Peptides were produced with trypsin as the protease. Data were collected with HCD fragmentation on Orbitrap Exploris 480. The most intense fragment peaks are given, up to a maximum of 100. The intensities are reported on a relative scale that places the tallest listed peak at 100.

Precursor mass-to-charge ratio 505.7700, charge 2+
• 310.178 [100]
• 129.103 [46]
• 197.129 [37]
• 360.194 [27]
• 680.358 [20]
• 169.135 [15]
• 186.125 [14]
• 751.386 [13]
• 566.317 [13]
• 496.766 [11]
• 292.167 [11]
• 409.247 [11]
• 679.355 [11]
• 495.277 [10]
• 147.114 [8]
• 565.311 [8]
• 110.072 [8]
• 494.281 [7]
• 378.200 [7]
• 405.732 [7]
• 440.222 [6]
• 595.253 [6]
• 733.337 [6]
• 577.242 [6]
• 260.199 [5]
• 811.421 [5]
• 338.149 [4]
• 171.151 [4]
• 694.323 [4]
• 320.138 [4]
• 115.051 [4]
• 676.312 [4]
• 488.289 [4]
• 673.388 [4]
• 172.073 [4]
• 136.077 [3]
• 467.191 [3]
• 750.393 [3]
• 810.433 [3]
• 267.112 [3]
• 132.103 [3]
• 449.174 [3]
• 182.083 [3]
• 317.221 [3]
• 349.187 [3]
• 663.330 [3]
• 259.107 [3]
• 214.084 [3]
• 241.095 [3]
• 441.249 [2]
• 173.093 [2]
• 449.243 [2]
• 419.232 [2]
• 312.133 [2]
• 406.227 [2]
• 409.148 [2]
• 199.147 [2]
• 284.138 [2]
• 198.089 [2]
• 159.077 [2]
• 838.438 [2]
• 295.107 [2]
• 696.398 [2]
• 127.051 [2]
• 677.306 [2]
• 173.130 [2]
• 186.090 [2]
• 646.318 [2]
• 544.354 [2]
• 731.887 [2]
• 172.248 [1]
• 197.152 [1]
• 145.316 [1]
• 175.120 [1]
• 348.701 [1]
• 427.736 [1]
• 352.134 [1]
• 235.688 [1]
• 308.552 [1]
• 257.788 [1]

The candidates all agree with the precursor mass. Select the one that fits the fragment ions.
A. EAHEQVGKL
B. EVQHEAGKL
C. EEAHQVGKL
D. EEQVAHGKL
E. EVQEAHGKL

A, EAHEQVGKL.

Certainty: firm, 99%
Peak labels: 132.103 -> y1 | 260.199 -> y2 | 317.221 -> y3 | 544.354 -> y5 | 673.388 -> y6 | 405.732 -> y7^2 | 441.249 -> y8^2 | 338.149 -> b3 | 467.191 -> b4 | 595.253 -> b5 | 694.323 -> b6 | 440.222 -> b8^2 | 320.138 -> b3-H2O | 449.174 -> b4-H2O | 577.242 -> b5-H2O | 676.312 -> b6-H2O | 677.306 -> b6-NH3 | 733.337 -> b7-H2O | 173.093 -> a2 | 496.766 -> precursor-H2O^2 | 110.072 -> imm. H